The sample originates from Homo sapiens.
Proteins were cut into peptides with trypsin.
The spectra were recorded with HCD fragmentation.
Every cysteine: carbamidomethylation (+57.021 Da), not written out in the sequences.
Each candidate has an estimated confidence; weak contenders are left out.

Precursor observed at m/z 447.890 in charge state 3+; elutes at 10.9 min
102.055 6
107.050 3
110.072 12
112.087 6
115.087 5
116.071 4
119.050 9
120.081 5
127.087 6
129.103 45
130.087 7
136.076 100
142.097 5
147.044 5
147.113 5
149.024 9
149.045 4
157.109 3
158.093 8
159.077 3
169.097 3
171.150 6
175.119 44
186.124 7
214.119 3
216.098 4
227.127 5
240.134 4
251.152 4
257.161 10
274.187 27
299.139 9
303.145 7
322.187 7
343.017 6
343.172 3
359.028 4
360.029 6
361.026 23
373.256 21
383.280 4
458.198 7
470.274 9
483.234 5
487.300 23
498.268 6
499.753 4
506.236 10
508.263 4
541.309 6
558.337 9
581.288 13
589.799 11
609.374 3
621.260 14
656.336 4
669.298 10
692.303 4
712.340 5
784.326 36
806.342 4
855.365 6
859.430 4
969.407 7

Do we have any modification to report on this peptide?
No modification to report.

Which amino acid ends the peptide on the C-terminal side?
Arginine (R).

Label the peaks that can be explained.
112.087: imm(R-NH3), 136.076: imm(Y), 157.109: y1-H2O, 158.093: y1-NH3, 175.119: y1, 186.124: NV-CO internal, 214.119: NV internal, 257.161: y2-NH3, 274.187: y2, 299.139: a2, 343.172: RAD internal, 373.256: y3, 458.198: RADD internal, 470.274: y4-NH3, 483.234: b3, 487.300: y4, 499.753: y9-NH3 2+, 506.236: YRAD internal, 508.263: y9 2+, 541.309: y5-NH3, 558.337: y5, 581.288: y10-NH3 2+, 589.799: y10 2+, 656.336: y6-NH3, 669.298: b5, 784.326: b6, 855.365: b7, 859.430: y8, 969.407: b8

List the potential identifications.
YYRADDANVVR 0.99

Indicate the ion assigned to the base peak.
The ion observed at m/z 136.076 is imm(Y). It represents the immonium ion of tyrosine.

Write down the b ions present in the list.
b3, b5, b6, b7 and b8.